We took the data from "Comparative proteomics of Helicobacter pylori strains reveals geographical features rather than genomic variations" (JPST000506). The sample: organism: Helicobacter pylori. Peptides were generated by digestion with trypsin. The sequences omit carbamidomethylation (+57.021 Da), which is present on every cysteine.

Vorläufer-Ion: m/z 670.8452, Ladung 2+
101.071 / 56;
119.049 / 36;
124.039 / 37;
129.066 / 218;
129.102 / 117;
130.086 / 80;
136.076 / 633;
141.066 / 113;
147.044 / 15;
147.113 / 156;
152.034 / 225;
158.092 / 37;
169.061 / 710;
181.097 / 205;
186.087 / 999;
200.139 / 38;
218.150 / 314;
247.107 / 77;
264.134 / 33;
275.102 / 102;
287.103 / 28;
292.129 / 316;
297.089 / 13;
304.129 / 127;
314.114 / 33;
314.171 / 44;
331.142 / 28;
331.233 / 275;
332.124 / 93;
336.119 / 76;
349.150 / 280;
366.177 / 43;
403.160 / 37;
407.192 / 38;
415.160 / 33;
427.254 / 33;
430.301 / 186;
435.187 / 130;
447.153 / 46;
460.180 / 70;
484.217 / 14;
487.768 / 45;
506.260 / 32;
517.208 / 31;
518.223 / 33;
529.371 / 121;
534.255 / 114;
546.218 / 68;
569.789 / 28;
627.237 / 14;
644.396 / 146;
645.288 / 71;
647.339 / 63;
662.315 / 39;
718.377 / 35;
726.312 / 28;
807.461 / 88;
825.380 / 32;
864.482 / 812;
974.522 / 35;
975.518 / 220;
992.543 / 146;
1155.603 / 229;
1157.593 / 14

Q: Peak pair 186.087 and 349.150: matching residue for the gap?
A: The gap comes to 163.063. The residue that fits is tyrosine (Y), residue mass 163.063.

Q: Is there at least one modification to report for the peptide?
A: None.

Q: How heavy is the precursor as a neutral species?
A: 1339.676 Da, where the mass equals 2 times (m/z − 1.00728).

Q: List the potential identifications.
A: GQYQGYDVVIAK, almost certain

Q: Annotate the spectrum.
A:
186.087: b2
864.482: y8
169.061: b2-NH3
136.076: Imm-Y
292.129: int(QY)
218.150: y2
349.150: b3
331.233: y3
1155.603: y10
975.518: y9-NH3
430.301: y4
147.113: y1
644.396: y6
992.543: y9
435.187: int(GYDV)
529.371: y5
129.102: y1-H2O
332.124: b3-NH3
807.461: y7
130.086: y1-NH3
336.119: int(GYD)
460.180: b4-NH3
101.071: Imm-Q
487.768: y9-H2O^2+
314.171: int(DVV)
200.139: y2-H2O
158.092: a2
974.522: y9-H2O
427.254: int(DVVI)
264.134: int(QY-CO)
517.208: b5-NH3
331.142: b3-H2O
569.789: y10-NH3^2+

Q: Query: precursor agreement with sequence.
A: The m/z should be 670.8459 in theory, so the error is -1.0 ppm.

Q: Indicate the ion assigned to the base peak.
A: That's b2 at m/z 186.087, in other words the first 2 residues (GQ), charge 1+.

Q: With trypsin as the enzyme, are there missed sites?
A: The peptide contains none.